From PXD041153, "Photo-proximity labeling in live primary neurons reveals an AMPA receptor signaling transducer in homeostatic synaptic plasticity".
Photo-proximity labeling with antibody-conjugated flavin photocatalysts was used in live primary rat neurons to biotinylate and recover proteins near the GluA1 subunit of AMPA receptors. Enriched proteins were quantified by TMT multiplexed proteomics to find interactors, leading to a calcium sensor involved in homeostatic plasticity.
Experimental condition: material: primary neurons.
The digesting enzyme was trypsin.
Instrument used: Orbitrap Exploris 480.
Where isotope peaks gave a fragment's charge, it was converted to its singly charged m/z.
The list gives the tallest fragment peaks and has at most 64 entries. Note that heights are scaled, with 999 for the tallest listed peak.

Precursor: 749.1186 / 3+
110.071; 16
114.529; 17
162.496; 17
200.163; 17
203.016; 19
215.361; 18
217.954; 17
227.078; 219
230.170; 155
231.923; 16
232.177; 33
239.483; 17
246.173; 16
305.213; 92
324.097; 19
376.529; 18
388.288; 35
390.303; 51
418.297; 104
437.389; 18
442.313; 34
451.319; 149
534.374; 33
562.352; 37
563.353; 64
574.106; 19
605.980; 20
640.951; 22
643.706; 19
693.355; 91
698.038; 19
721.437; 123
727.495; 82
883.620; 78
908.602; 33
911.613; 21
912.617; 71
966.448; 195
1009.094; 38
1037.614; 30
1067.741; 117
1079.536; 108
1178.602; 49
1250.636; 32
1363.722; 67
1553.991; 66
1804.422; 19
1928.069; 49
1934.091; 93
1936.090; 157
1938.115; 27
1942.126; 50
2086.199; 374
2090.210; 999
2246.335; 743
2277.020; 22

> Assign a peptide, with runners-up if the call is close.
(tmtpro)-LC(cam)DSGELVAIK(tmtpro)K(tmtpro) (99%)

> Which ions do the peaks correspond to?
| m/z | ion |
|---|---|
| 305.21 | tag ion |
| 390.30 | a1 |
| 418.30 | b1 |
| 442.31 | y2²⁺ |
| 451.32 | y1 |
| 534.37 | y4²⁺ |
| 693.36 | b3 |
| 883.62 | y2 |
| 966.45 | b6 |
| 1067.74 | y4 |
| 1079.54 | b7 |
| 1178.60 | b8 |